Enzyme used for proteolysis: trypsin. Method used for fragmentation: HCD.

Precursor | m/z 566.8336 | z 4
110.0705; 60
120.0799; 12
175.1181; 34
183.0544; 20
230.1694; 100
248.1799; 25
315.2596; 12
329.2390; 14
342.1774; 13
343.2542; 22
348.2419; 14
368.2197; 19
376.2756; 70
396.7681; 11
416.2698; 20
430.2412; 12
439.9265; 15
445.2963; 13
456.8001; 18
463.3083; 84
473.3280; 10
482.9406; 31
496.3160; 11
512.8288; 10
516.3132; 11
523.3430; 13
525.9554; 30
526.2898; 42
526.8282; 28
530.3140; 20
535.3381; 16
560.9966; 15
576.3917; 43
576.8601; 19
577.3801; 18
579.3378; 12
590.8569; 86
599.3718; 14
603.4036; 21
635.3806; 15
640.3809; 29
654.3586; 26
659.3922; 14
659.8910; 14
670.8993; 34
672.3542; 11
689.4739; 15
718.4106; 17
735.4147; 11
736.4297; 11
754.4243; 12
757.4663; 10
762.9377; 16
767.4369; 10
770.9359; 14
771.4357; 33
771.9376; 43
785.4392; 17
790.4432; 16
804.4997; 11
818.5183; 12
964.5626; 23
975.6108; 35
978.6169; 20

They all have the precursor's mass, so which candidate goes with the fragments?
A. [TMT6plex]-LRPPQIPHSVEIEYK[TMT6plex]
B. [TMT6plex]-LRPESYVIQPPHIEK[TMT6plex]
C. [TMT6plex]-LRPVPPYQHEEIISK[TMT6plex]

Option: C; peptide: [TMT6plex]-LRPVPPYQHEEIISK[TMT6plex]. In terms of matched b and y ions, the counts are 2 for A, 2 for B and 15 for C.

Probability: 0.99
Fragment assignments: y1 376.2756; y2 463.3083; y3 576.3917; y4 689.4739; y5 818.5183; b1 343.2542; b4^2 348.2419; b5^2 396.7681; b6^2 445.2963; b7^2 526.8282; b8^2 590.8569; b9^2 659.3922; b9^3 439.9265; b10^3 482.9406; b11^3 525.9554; a1 315.2596; immonium H 110.0705; cleaved tag 230.1694; b11^3 iso1 526.2898; b9^2 iso1 659.8910